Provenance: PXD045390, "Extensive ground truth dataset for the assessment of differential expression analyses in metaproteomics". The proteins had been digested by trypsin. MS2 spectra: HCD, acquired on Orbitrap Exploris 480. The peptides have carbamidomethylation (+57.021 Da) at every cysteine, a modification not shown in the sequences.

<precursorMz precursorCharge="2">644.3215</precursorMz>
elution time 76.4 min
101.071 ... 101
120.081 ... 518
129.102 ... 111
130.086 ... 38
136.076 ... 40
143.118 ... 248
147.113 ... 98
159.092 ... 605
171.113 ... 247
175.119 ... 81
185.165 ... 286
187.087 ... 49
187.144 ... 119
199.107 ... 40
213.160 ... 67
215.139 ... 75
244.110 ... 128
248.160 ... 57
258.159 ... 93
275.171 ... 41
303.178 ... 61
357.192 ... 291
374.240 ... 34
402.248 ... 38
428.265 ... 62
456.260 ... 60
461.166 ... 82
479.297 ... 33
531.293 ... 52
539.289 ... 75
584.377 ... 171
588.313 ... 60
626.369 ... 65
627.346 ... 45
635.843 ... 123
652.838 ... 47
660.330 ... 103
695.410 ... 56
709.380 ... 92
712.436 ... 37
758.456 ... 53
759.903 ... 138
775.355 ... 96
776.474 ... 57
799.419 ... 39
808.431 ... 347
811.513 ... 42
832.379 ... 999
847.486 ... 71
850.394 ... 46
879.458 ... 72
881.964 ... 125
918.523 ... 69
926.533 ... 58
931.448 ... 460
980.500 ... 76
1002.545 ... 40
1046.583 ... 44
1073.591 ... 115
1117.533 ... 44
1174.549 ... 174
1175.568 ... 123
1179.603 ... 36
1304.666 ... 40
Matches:
1. IGWVGDEEVGAR	99%
Calculated monoisotopic mass: 1286.6255 Da; Mass error: +2.3 ppm; Matched intensity: 47%; Backbone bonds with an ion: 10 of 11; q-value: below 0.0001; Residues whose order the peaks leave open: G10-A11
Matched peaks: 143.118 -> a2, 159.092 -> W immonium, 171.113 -> b2, 175.119 -> y1, 244.110 -> int(GW), 303.178 -> y3, 357.192 -> b3, 402.248 -> y4, 428.265 -> a4, 456.260 -> b4, 531.293 -> y5, 660.330 -> y6, 775.355 -> y7, 832.379 -> y8, 931.448 -> y9, 1117.533 -> y10, 1174.549 -> y11
Further peaks fit a co-eluting peptide: VIQDFM[+15.9949]AQTGDVEFGKK/3 at m/z 643.65, with 147.113 -> y1, 213.160 -> b2, 479.297 -> y4, 879.458 -> y8, 980.500 -> y9, 1179.603 -> y11